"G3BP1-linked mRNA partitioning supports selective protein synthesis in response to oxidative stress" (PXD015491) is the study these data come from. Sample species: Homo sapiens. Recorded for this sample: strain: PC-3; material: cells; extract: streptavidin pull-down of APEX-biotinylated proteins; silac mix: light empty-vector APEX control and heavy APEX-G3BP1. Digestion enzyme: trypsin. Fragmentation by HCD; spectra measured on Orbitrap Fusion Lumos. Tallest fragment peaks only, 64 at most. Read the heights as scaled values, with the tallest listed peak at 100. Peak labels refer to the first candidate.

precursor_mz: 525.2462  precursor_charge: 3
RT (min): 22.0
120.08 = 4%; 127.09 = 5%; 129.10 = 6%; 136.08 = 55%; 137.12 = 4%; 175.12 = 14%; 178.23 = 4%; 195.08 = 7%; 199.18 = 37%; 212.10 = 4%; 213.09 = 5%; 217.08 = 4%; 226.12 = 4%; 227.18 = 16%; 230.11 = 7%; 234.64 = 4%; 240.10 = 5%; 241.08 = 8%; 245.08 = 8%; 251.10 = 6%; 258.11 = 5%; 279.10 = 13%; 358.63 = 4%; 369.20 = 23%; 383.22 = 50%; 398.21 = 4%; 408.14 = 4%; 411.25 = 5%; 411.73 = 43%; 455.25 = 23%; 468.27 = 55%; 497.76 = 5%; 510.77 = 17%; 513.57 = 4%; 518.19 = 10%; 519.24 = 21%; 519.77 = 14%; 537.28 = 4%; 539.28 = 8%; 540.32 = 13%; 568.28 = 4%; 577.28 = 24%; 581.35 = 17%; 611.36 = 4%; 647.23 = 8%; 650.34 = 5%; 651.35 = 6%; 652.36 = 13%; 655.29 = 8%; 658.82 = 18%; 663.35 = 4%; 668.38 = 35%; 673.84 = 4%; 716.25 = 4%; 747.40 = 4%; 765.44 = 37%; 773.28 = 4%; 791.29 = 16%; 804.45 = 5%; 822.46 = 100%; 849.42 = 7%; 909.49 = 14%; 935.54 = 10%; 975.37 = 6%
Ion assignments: y(1) (175.12), y(2) (369.20), y(3) (468.27), y(3)^2 (234.64), y(4) (581.35), y(5) (668.38), y(6) (765.44), y(6)^2 (383.22), y(7) (822.46), y(7)^2 (411.73), y(8) (909.49), y(8)^2 (455.25), y(9)^2 (519.77), y(10)^2 (577.28), y(11)^2 (658.82), b(2) (258.11), y(7)-18 (804.45), y(9)-18^2 (510.77), y(10)-18^2 (568.28), b(2)-18 (240.10), b(2)-17 (241.08), b(4)-18 (518.19), b(5)-18 (647.23), b(7)-18 (791.29), b(9)-18 (975.37), a(2) (230.11), parent-18^3 (519.24), internal ES (217.08), internal DE (245.08), internal YD-28 (251.10), internal YD (279.10), internal EYD (408.14), immonium Y (136.08)
Assignment: QEYDESGPSIVH(cam)R (prob. 0.90)
Mods: carbamidomethylation on H12
Molecular formula: C66H100N20O25
Calculated monoisotopic mass: 1572.7168 Da
Share of listed intensity explained: 76%
Bonds covered: 11 of 12
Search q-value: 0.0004